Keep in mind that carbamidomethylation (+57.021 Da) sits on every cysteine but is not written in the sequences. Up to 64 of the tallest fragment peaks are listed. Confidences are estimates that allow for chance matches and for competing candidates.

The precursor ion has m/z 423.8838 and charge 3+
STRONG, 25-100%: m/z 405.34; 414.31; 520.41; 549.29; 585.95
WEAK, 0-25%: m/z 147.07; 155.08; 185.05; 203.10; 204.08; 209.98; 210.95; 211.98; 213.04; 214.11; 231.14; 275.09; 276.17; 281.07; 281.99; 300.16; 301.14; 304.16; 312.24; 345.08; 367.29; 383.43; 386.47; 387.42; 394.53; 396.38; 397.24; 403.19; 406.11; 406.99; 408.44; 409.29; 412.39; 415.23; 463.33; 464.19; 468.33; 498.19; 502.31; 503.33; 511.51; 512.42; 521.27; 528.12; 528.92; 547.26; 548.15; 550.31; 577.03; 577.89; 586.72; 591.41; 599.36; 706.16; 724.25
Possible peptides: {"VMNVNLTADHR": "secure, 99%"}
PTMs: none; Mass error: +0.0 ppm; Explained intensity: 34%; Bonds covered: 4 of 10; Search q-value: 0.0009; Observed mass: 1268.630 Da; Order taken from the database: V4-L6, T7-R11
Peak assignments: 300.16 y(5)++ | 463.33 y(8)++ | 520.41 y(9)++ | 585.95 y(10)++ | 231.14 b(2) | 409.29 y(3)-H2O | 203.10 a(2)

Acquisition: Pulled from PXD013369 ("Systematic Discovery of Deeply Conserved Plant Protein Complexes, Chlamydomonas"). The biological material was derived from Chlamydomonas reinhardtii. Recorded for this sample: run type: fraction series; strain: UTEX 2337 (cell wall-less); material: whole cells; extract: nuclear extract (CelLytic PN kit); method: size exclusion fractionation (BioSep-SEC-s4000), Orbitrap Fusion; fraction: 14. Protease: trypsin. MS2 resolution: low (0.5 m/z tolerance).